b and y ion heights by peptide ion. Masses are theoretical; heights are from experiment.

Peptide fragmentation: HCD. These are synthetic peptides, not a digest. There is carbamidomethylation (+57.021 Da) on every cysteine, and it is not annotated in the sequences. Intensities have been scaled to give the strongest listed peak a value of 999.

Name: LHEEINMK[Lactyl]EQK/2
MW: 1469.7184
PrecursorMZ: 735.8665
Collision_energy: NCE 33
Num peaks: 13
147.1128 227 y1
251.1503 138 b2
275.1714 282 y2
380.1928 999 b3
509.2354 24 b4
546.2737 27 y8++
604.3301 17 y4
679.3245 37 y10++
849.4135 19 y6
1091.5402 612 y8
1196.5616 90 b9
1220.5828 60 y9
1324.6201 22 b10

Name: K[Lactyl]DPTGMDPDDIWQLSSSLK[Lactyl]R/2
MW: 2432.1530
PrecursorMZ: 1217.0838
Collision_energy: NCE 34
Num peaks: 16
175.1190 399 y1
316.1503 462 b2
413.2031 135 b3
488.3191 135 y3
575.3511 169 y4
629.2688 91 b11++
662.3832 225 y5
702.3127 145 b6
749.4152 488 y6
862.4993 350 y7
990.5579 396 y8
1176.6372 765 y9
1289.7212 324 y10
1404.7482 262 y11
1616.8279 999 y13
1731.8549 243 y14

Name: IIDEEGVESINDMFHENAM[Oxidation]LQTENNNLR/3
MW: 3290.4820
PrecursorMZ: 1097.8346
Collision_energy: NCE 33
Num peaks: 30
175.1190 629 y1
227.1754 768 b2
288.2030 274 y2
342.2024 826 b3
402.2459 302 y3
471.2449 309 b4
516.2889 215 y4
630.3318 622 y5
657.3090 139 b6
756.3774 101 b7
759.3744 331 y6
850.3945 185 y14++
860.4221 999 y7
988.4807 794 y8
1022.4518 146 b18++
1095.9696 148 b19++
1101.5647 647 y9
1103.9839 203 y18++
1204.0419 147 y20++
1248.6001 216 y10
1268.5632 478 y21++
1314.6060 336 b12
1318.0974 185 y22++
1319.6372 166 y11
1346.6082 279 y23++
1411.1294 114 y24++
1433.6802 402 y12
1502.6504 236 b26++
1562.7228 246 y13
1699.7816 239 y14

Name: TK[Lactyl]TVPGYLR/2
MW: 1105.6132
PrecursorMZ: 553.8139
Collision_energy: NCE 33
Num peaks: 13
175.1190 106 y1
288.2030 20 y2
302.1711 321 b2
303.1739 74 y5++
403.2187 201 b3
451.2664 6 y3
503.2900 12 y8++
508.2878 32 y4
605.3406 907 y5
704.4090 222 y6
805.4567 999 y7
819.4247 14 b7
1005.5728 23 y8

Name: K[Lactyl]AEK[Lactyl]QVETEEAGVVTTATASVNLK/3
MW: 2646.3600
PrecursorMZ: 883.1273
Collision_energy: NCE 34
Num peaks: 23
147.1128 702 y1
260.1969 206 y2
272.1605 163 b2
374.2398 407 y3
401.2031 307 b3
479.2480 137 b7++
560.3402 485 y5
601.3192 304 b4
631.3774 652 y6
658.8145 179 b10++
694.3330 190 b11++
722.8438 321 b12++
729.3777 502 b5
732.4250 637 y7
803.4622 632 y8
828.4462 617 b6
904.5098 386 y9
957.4888 599 b7
958.4784 234 b17++
1005.5575 999 y10
1104.6259 682 y11
1187.5790 202 b9
1444.6802 168 b12

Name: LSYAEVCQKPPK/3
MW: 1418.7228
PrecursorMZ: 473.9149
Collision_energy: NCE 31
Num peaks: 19
147.1128 166 y1
171.1128 999 y3++
201.1234 718 b2
244.1656 108 y2
341.2183 227 y3
428.7391 7 y7++
435.2238 9 b4
469.3133 11 y4
493.2604 96 y8++
528.7789 157 y9++
597.3719 20 y5
610.3106 119 y10++
637.3159 4 b11++
653.8267 117 y11++
663.3348 71 b6
757.4025 154 y6
856.4709 84 y7
985.5135 64 y8
1056.5507 49 y9